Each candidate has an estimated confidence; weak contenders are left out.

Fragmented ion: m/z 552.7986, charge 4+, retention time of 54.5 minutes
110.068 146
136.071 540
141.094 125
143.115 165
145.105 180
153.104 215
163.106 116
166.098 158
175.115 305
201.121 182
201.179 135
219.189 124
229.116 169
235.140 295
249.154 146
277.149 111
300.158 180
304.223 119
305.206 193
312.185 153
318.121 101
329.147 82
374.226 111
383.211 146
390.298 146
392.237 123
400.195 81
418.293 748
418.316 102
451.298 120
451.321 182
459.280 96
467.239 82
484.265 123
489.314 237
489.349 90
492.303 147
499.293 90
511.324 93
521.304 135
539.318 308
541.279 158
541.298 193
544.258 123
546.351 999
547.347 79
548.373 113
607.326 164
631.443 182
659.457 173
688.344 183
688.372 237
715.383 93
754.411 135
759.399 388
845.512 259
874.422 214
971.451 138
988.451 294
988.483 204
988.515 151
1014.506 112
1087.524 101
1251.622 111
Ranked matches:
- [+304.2054]-LAGLADLYVNDAFGTAHR (99%)
Modified residues: an iTRAQ 8-plex tag on the N-terminus
Stretches of unproven order: A2-G3, L4-D6, L7-Y8, A16-H17
Labelled peaks:
110.068: Imm-H
175.115: y1
383.211: y3
390.298: a1
418.293: b1
467.239: y4-NH3
484.265: y4
541.279: y5
544.258: y10++
546.351: b3
688.344: y6
759.399: y7
845.512: b6
874.422: y8
971.451: y9-NH3
988.451: y9
1087.524: y10

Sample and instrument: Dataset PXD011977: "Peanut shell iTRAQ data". Material from Arachis hypogaea was analysed. Sample conditions: run type: fraction series; material: shell; extract: high-pH reversed-phase peptide fraction; itraq channels: mixed treatment conditions. Cleavage enzyme: trypsin. The measurements were made on TripleTOF 5600.